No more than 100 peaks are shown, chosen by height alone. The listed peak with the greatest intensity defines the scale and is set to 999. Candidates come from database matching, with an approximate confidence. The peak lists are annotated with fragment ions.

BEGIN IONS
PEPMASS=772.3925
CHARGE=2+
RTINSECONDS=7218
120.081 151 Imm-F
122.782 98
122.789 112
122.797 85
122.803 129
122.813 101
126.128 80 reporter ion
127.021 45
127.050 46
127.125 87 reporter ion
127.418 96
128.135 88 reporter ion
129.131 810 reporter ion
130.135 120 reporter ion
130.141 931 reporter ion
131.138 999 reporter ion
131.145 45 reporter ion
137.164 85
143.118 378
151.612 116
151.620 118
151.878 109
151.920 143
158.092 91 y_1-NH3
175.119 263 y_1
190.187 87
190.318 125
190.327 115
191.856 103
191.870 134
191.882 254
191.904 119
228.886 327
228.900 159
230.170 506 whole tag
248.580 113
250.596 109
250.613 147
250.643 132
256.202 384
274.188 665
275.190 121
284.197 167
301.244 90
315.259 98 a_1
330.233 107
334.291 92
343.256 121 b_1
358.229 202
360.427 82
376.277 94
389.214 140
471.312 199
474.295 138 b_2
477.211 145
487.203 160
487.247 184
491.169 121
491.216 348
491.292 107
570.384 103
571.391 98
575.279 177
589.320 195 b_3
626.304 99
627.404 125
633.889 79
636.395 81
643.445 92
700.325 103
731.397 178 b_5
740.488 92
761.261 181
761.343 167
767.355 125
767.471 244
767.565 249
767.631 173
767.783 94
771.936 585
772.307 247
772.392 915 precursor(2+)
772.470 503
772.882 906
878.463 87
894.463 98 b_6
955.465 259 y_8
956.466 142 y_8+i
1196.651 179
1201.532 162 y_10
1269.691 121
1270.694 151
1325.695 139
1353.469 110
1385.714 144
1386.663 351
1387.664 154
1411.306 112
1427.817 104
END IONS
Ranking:
- (tmt)-LMDAAYQEFAR	probable, 90%
Mods: a TMT 6/10/11-plex tag on the N-terminus
Precursor error: +0.1 ppm
Share of listed intensity explained: 33%
Bonds covered: 6 of 10
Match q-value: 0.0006
Looks chimeric with: (tmt)-QLVGILDADDVR, 2+, precursor 771.94. Ions: y_2 (274.19), y_3 (389.21), b_2 (471.31), b_3 (570.38), y_5 (575.28), b_4 (627.40), b_5 (740.49), b_10 (1269.69)

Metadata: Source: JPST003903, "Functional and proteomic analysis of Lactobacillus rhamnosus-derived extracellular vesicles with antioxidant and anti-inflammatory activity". This sample is of Lacticaseibacillus rhamnosus origin. Conditions of this sample: strain: BS-Pro-8 (KCTC 15876BP); material: bacterial vesicles (extracellular vesicles and cell-derived vesicles, pooled); method: TMT 6-plex, nano-LC C18, Orbitrap Exploris 480; tmt channels: extracellular vesicles and cell-derived vesicles. Protease for the digest: trypsin. MS/MS fragmentation: HCD.